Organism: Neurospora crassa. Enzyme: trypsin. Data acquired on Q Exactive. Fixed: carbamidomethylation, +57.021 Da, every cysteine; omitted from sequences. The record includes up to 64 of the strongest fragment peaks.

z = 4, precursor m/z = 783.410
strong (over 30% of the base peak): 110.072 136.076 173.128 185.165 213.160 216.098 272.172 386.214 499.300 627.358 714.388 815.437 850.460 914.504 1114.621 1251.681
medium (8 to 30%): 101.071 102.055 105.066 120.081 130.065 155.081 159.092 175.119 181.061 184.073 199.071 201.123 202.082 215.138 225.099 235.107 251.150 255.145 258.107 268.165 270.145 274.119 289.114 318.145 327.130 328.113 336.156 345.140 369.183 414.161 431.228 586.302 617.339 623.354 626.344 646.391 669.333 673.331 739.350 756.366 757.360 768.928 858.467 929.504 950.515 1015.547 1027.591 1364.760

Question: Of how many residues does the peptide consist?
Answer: 28 residues.

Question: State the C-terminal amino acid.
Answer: Arginine, written R.

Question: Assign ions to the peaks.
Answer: y1 +R 175.119, y2 +P 272.172, y3 +N 386.214, y4 +I 499.300, y5 +Q 627.358, y6 +S 714.388, y7 +T 815.437, y8 +V 914.504, y9 +I 1027.591, y10 +S 1114.621, y11 +H 1251.681, y11++ 626.344, y12 +I 1364.760, y14++ +AT 768.928, y15++ +Y 850.460, y17++ +SL 950.515, b2 +LV 213.160, y2-NH3 255.145, y11-H2O++ 617.339, b6-H2O 669.333, b7-H2O 756.366, a2 185.165, int(SI-CO) 173.128, int(SN-H2O) 184.073, int(SI) 201.123, int(SN) 202.082, int(TI) 215.138, int(SQ) 216.098, int(HS) 225.099, int(YA) 235.107, int(IH) 251.150, int(QE) 258.107, int(SW) 274.119, int(SNS) 289.114, int(YAT-H2O) 318.145, int(SQE-H2O) 327.130, int(YAT) 336.156, int(SQE) 345.140, imm Q 101.071, imm E 102.055, imm H 110.072, imm Y 136.076, imm W 159.092

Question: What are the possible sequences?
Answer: LVSNSWSISQESLYATIHSIVTSQINPR (confidence 0.99)

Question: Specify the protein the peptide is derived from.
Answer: ATP synthase subunit a (atp-6, P37212), residues 65 to 92 (other genes whose proteins hold it: 1).